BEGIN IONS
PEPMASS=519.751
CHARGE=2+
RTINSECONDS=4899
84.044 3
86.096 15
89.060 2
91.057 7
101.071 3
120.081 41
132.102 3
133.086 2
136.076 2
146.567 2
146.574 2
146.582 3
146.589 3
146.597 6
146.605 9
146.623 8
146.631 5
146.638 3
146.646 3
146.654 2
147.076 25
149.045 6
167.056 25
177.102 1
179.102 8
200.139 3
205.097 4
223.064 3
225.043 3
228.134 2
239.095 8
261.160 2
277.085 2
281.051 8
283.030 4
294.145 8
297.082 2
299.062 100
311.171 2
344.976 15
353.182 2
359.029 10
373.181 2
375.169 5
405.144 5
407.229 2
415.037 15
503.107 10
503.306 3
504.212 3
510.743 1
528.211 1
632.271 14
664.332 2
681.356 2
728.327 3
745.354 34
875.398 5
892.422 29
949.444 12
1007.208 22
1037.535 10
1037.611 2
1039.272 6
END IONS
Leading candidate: NLM[+15.9949]EQLFGA (prob. 99%)
Modifications: oxidation on M3 | Molecular formula: C45H71N11O15S | Calculated monoisotopic mass: 1037.4852 Da | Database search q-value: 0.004 | Protein match: Lebercilin (LCA5, Q86VQ0) | Protein's organism: Homo sapiens | Measured neutral mass: 1037.487 Da | Stretches of unproven order: N1-L2
Annotated peaks:
y2+: 147.076
y3+: 294.145
y4+: 407.229
y6+: 664.332
b2+: 228.134
b3+: 375.169
b4+: 504.212
b5+: 632.271
b6+: 745.354
b7+: 892.422
b8+: 949.444
b3-CH4SO+: 311.171
b6-CH4SO+: 681.356
b6-NH3+: 728.327
b7-NH3+: 875.398
a2+: 200.139
prec-H2O++: 510.743
int. M[+15.9949]EQ: 405.144
imm. E-H2O: 84.044
imm. L/I: 86.096
imm. Q: 101.071
imm. F: 120.081

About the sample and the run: The sample derives from Homo sapiens. The sample: run type: fraction series; strain: SK-N-MC expressing HLA-A*02:01; material: cells; health: Ewing sarcoma; treatment: untreated; extract: HLA class I peptides (bb7.2 immunoprecipitation); fraction: 4. The peptides were not produced by a protease digestion step. The data come from Orbitrap Fusion.